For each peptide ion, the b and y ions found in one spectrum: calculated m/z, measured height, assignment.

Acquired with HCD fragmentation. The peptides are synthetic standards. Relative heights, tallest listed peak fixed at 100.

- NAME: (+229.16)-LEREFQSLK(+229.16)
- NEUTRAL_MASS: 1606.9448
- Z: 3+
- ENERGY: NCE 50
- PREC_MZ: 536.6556
x 314.703 rel 25 id b3++
x 343.254 rel 75 id b1
x 376.276 rel 100 id y1
x 379.224 rel 10 id b4++
x 426.263 rel 1 id y5++
x 452.758 rel 4 id b5++
x 472.297 rel 71 id b2
x 489.360 rel 22 id y2
x 516.787 rel 8 id b6++
x 560.303 rel 5 id b7++
x 568.835 rel 2 id y7++
x 576.392 rel 39 id y3
x 628.398 rel 4 id b3
x 633.356 rel 1 id y8++
x 757.441 rel 3 id b4
x 851.519 rel 4 id y5
x 904.509 rel 8 id b5
x 1032.568 rel 3 id b6
x 1119.600 rel 3 id b7
x 1232.684 rel 1 id b8
//

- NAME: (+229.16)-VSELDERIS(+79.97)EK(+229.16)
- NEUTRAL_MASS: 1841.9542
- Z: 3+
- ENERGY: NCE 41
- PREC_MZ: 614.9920
x 329.239 rel 33 id b1
x 376.276 rel 53 id y1
x 505.318 rel 25 id y2
x 529.788 rel 26 id b7++
x 535.776 rel 6 id y6++
x 545.313 rel 48 id b3
x 658.397 rel 21 id b4
x 773.424 rel 100 id b5
x 902.467 rel 12 id b6
//

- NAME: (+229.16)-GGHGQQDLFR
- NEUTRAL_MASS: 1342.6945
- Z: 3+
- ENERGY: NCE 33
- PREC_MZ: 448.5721
x 175.119 rel 38 id y1
x 218.139 rel 1 id y3++
x 241.140 rel 100 id b3++
x 269.650 rel 32 id b4++
x 287.192 rel 5 id b1
x 322.187 rel 28 id y2
x 333.680 rel 46 id b5++
x 344.213 rel 63 id b2
x 397.709 rel 8 id b6++
x 435.271 rel 61 id y3
x 455.222 rel 50 id b7++
x 481.272 rel 47 id b3
x 500.752 rel 3 id y8++
x 511.764 rel 7 id b8++
x 538.294 rel 39 id b4
x 550.298 rel 50 id y4
x 666.352 rel 11 id b5
x 678.357 rel 54 id y5
x 806.416 rel 13 id y6
x 863.437 rel 26 id y7
x 909.438 rel 1 id b7
//

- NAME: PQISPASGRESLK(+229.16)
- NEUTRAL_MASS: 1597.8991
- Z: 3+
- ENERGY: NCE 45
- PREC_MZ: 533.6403
x 226.119 rel 100 id b2
x 339.203 rel 5 id b3
x 376.276 rel 47 id y1
x 426.235 rel 2 id b4
x 459.782 rel 3 id y6++
x 489.360 rel 11 id y2
x 503.298 rel 9 id y7++
x 538.817 rel 14 id y8++
x 576.392 rel 19 id y3
x 587.343 rel 34 id y9++
x 630.859 rel 32 id y10++
x 687.401 rel 20 id y11++
x 705.434 rel 18 id y4
x 751.430 rel 6 id y12++
x 1005.589 rel 3 id y7
x 1076.626 rel 4 id y8
x 1173.679 rel 5 id y9
x 1260.711 rel 4 id y10
//

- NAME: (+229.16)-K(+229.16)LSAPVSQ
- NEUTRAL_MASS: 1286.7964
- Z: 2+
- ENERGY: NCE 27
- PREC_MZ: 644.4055
x 147.076 rel 15 id y1
x 234.108 rel 34 id y2
x 429.794 rel 32 id b4++
x 430.230 rel 39 id y4
x 478.321 rel 13 id b5++
x 501.267 rel 5 id y5
x 527.855 rel 100 id b6++
x 571.371 rel 84 id b7++
x 587.428 rel 7 id b1
x 588.299 rel 1 id y6
x 700.512 rel 4 id b2
x 701.383 rel 1 id y7
x 787.544 rel 5 id b3
x 858.581 rel 22 id b4
x 1054.703 rel 10 id b6
x 1141.734 rel 5 id b7
//

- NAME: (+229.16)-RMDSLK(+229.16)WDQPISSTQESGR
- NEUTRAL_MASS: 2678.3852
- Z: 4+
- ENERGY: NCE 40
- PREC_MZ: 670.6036
x 175.119 rel 16 id y1
x 193.639 rel 4 id b1++
x 232.140 rel 4 id y2
x 316.673 rel 44 id b3++
x 319.172 rel 19 id y3
x 360.189 rel 4 id b4++
x 386.271 rel 5 id b1
x 397.242 rel 4 id b6+++
x 416.731 rel 1 id b5++
x 448.215 rel 11 id y4
x 459.269 rel 5 id b7+++
x 497.611 rel 100 id b8+++
x 540.297 rel 33 id b9+++
x 572.648 rel 8 id b10+++
x 576.274 rel 11 id y5
x 595.360 rel 11 id b6++
x 610.343 rel 4 id b11+++
x 632.339 rel 10 id b3
x 668.364 rel 7 id b13+++
x 677.321 rel 11 id y6
x 688.400 rel 6 id b7++
x 719.371 rel 2 id b4
x 745.913 rel 58 id b8++
x 764.353 rel 16 id y7
x 809.942 rel 21 id b9++
x 832.455 rel 4 id b5
x 851.385 rel 65 id y8
x 858.469 rel 2 id b10++
x 964.469 rel 10 id y9
x 1061.522 rel 12 id y10
x 1189.581 rel 4 id y11
//

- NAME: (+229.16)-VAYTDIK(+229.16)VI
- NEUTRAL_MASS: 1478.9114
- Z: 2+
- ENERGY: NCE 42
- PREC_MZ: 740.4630
x 231.170 rel 27 id y2
x 329.239 rel 97 id b1
x 400.276 rel 76 id b2
x 563.339 rel 33 id b3
x 588.428 rel 39 id y3
x 625.381 rel 21 id b7++
x 664.387 rel 10 id b4
x 674.916 rel 5 id b8++
x 701.512 rel 40 id y4
x 779.414 rel 100 id b5
x 816.539 rel 9 id y5
x 892.498 rel 18 id b6
x 917.587 rel 12 id y6
x 1080.650 rel 6 id y7
x 1151.687 rel 13 id y8
//

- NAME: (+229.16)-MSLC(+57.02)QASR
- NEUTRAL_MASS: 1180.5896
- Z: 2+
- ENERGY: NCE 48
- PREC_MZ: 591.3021
x 175.119 rel 100 id y1
x 262.151 rel 11 id y2
x 361.211 rel 27 id b1
x 448.243 rel 64 id b2
x 461.247 rel 6 id y4
x 561.327 rel 45 id b3
x 621.277 rel 7 id y5
x 721.357 rel 16 id b4
x 734.361 rel 4 id y6
x 849.416 rel 6 id b5
x 1007.485 rel 3 id b7
//

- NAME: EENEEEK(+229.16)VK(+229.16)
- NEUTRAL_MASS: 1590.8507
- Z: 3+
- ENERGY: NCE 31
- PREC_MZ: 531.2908
x 259.092 rel 13 id b2
x 373.135 rel 7 id b3
x 376.276 rel 83 id y1
x 416.805 rel 63 id y3++
x 475.344 rel 44 id y2
x 481.326 rel 100 id y4++
x 545.847 rel 100 id y5++
x 610.369 rel 43 id y6++
x 667.390 rel 90 id y7++
//

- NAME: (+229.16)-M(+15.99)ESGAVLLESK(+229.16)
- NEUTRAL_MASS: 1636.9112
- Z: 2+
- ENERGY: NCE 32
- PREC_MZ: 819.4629
x 376.276 rel 41 id y1
x 377.206 rel 19 id b1
x 463.308 rel 100 id y2
x 506.248 rel 17 id b2
x 592.350 rel 55 id y3
x 650.302 rel 5 id b4
x 705.434 rel 55 id y4
x 721.339 rel 21 id b5
x 818.518 rel 65 id y5
x 820.407 rel 26 id b6
x 917.587 rel 27 id y6
x 933.491 rel 18 id b7
x 988.624 rel 12 id y7
x 1045.646 rel 28 id y8
x 1132.677 rel 33 id y9
x 1175.618 rel 12 id b9
x 1261.720 rel 26 id y10
//

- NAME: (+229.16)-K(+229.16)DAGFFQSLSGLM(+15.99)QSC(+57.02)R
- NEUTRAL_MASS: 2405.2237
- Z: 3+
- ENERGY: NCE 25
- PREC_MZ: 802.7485
x 351.731 rel 60 id b2++
x 489.295 rel 20 id b5++
x 562.829 rel 40 id b6++
x 626.858 rel 80 id b7++
x 670.374 rel 60 id b8++
x 726.916 rel 100 id b9++
x 798.943 rel 20 id b11++
x 855.485 rel 40 id b12++
x 867.381 rel 40 id y7
x 954.413 rel 80 id y8
x 1067.497 rel 20 id y9
x 1124.651 rel 20 id b6
x 1154.529 rel 40 id y10
//